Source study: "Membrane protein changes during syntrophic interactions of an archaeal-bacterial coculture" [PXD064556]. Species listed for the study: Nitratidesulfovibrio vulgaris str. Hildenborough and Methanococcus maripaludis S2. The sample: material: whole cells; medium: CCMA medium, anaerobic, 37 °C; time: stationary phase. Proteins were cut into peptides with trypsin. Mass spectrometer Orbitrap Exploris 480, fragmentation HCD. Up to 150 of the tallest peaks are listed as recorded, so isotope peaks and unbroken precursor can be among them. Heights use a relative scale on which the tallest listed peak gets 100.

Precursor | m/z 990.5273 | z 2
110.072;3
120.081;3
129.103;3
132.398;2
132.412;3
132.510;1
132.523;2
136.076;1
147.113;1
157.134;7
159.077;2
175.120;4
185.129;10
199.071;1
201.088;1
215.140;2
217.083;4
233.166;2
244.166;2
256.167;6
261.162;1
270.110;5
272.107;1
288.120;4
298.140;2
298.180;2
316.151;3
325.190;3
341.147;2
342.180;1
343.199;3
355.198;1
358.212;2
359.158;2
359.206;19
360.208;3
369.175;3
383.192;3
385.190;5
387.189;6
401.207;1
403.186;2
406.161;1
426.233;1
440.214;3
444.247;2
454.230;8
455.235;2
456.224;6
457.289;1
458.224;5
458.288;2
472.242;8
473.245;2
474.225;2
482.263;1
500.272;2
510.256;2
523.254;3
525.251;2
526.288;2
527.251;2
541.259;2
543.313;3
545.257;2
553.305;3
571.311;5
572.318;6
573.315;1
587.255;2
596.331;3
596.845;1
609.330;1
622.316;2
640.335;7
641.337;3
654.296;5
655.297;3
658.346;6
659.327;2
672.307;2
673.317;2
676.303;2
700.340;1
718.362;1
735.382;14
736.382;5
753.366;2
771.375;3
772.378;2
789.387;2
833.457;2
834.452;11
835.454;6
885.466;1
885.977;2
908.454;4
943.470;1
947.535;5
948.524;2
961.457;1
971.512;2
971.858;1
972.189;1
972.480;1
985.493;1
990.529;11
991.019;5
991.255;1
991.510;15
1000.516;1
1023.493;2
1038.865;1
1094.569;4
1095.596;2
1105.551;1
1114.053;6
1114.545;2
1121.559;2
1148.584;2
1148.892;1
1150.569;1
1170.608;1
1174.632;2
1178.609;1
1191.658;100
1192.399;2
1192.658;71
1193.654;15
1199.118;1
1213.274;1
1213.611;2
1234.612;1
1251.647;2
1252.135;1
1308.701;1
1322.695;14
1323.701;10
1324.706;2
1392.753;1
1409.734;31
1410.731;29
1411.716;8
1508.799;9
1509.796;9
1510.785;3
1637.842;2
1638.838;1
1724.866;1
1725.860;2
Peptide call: AIASEVSMPFIVYNVPSR [0.99]
PTMs: none | Explained intensity: 70% | Cleavages seen: 13 of 17 | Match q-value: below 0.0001 | Species: Nitratidesulfovibrio vulgaris | Precursor neutral mass: 1979.040 Da
Marked peaks: 175.120 y1, 359.206 y3, 572.318 y5, 735.382 y6, 834.452 y7, 947.535 y8, 1191.658 y10, 596.331 y10++, 1322.695 y11, 1409.734 y12, 1508.799 y13, 1637.842 y14, 1724.866 y15, 185.129 b2, 256.167 b3, 343.199 b4, 472.242 b5, 571.311 b6, 658.346 b7, 789.387 b8, 342.180 y3-NH3, 718.362 y6-NH3, 1174.632 y10-NH3, 325.190 b4-H2O, 454.230 b5-H2O, 553.305 b6-H2O, 640.335 b7-H2O, 771.375 b8-H2O, 157.134 a2, 444.247 a5, 543.313 a6, 159.077 internal AS, 199.071 internal SE-H2O, 217.083 internal SE, 233.166 internal FI-CO, 261.162 internal FI, 270.110 internal ASE-H2O, 288.120 internal ASE, 298.140 internal SEV-H2O, 316.151 internal SEV, 358.212 internal PFI, 387.189 internal ASEV, 401.207 internal IASE, 403.186 internal SEVS, 120.081 F immonium, 136.076 Y immonium, 360.208 y3 13C, 455.235 b5-H2O 13C, 473.245 b5 13C, 641.337 b7-H2O 13C, 736.382 y6 13C, 772.378 b8-H2O 13C, 835.454 y7 13C, 1192.658 y10 13C, 1193.654 y10 13C2, 1323.701 y11 13C, 1324.706 y11 13C2, 1410.731 y12 13C, 1509.796 y13 13C, 1638.838 y14 13C, 1725.860 y15 13C